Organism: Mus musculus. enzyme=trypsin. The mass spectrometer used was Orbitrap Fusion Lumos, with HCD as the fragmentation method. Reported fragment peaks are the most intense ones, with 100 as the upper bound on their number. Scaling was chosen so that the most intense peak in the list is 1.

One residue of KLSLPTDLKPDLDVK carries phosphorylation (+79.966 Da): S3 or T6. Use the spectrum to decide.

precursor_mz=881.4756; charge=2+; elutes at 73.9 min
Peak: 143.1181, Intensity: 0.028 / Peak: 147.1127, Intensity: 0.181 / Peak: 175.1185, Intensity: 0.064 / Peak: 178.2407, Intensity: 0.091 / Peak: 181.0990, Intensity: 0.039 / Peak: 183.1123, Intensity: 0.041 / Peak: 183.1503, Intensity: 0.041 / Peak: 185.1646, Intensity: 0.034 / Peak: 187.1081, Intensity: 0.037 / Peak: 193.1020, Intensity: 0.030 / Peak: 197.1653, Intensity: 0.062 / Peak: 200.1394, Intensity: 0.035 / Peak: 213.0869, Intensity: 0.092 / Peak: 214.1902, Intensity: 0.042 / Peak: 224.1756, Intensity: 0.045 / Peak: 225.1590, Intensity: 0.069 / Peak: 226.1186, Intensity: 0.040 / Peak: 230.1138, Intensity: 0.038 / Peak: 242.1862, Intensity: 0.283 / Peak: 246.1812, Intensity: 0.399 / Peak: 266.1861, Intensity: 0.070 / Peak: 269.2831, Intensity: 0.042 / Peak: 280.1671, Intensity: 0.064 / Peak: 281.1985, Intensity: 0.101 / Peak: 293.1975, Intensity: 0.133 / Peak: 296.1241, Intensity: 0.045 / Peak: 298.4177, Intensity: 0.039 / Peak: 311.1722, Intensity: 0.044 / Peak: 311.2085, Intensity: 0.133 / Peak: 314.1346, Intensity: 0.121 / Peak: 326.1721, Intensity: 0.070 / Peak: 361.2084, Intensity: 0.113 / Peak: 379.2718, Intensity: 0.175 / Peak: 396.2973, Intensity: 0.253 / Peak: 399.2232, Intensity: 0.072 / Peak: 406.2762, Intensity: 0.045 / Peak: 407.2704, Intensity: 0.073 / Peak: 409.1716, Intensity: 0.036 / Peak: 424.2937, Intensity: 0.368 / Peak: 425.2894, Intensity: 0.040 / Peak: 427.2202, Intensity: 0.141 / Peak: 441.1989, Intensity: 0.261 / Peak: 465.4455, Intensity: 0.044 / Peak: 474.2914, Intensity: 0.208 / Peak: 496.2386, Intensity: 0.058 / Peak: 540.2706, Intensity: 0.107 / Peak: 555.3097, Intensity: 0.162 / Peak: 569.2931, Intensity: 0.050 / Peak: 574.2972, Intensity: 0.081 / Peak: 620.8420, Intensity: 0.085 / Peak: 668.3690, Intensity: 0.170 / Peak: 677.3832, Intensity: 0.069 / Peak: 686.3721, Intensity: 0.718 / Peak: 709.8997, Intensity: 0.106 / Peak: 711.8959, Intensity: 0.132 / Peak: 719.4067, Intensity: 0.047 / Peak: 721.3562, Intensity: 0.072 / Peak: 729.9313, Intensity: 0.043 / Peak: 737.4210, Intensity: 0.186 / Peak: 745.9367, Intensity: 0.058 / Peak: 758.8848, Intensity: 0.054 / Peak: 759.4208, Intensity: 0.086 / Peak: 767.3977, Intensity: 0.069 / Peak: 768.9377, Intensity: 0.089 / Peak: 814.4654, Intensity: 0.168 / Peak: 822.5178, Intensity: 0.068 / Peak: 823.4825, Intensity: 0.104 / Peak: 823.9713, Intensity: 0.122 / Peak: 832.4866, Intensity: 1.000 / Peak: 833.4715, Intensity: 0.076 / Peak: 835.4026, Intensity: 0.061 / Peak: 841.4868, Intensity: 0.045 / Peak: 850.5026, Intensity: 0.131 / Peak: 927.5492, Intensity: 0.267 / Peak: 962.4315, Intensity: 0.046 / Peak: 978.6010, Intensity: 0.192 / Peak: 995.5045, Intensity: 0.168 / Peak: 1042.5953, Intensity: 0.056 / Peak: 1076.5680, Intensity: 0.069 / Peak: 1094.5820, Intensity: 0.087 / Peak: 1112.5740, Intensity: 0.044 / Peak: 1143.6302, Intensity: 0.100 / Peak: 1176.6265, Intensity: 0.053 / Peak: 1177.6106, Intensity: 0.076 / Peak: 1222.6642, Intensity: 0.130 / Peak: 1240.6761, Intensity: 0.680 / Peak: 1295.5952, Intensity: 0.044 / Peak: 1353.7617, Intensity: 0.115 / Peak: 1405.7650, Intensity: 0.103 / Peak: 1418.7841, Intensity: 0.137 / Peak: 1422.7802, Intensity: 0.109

The position is S3, as in KLS(+79.97)LPTDLKPDLDVK. The assignment to S3 agrees with y10 at 1143.6302, y11 at 1240.6761 and y12 at 1353.7617, while the assignment to T6 does not.

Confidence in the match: 0.99
Peak labels:
| m/z | ion |
|---|---|
| 832.4866 | prec-H3PO4^2 |
| 686.3721 | y6 |
| 1240.6761 | y11 |
| 246.1812 | y2 |
| 424.2937 | b4-H3PO4 |
| 242.1862 | b2 |
| 927.5492 | y8 |
| 441.1989 | int(PDLD) |
| 474.2914 | y4 |
| 978.6010 | b9-H3PO4 |
| 737.4210 | b7-H3PO4 |
| 147.1127 | y1 |
| 814.4654 | y7 |
| 555.3097 | int(PTDLK) |
| 427.2202 | int(LPTD) |
| 1418.7841 | b13-H3PO4 |
| 311.2085 | b3-H3PO4 |
| 711.8959 | y13-H3PO4^2 |
| 850.5026 | b8-H3PO4 |
| 1222.6642 | y11-H2O |
| 314.1346 | int(PTD) |
| 1353.7617 | y12 |
| 361.2084 | y3 |
| 1422.7802 | y13-H3PO4 |
| 709.8997 | b13-H3PO4^2 |
| 1143.6302 | y10 |
| 213.0869 | int(PD) |
| 620.8420 | y11^2 |
| 399.2232 | y7-NH3^2 |
| 326.1721 | int(PDL) |
| 677.3832 | y12^2 |
| 1076.5680 | b9 |
| 225.1590 | b2-NH3 |
| 835.4026 | b7 |
| 758.8848 | b13^2 |
| 224.1756 | b2-H2O |
| 296.1241 | int(PTD-H2O) |
| 214.1902 | a2 |